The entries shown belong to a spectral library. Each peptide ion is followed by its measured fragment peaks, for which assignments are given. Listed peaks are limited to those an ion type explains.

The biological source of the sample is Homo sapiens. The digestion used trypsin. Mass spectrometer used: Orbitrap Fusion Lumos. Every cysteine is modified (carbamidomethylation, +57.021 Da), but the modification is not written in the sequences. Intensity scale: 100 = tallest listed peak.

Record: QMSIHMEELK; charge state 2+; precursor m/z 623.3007
129.101 56 y1-H2O
130.085 51 y1-NH3
147.111 69 y1
215.138 39 int EL-CO
232.112 28 a2
243.132 38 int EL
260.195 56 y2
393.689 40 y6++
484.695 21 b8-H2O++
501.247 22 y4-NH3
518.275 36 y4
580.252 33 b5-NH3
614.292 73 precursor-H2O++
614.790 100 precursor-NH3++
649.323 31 y5
786.374 79 y6
840.343 23 b7-NH3
968.387 26 b8-H2O
969.374 50 b8-NH3
986.485 59 y8
Chance of being right: 99%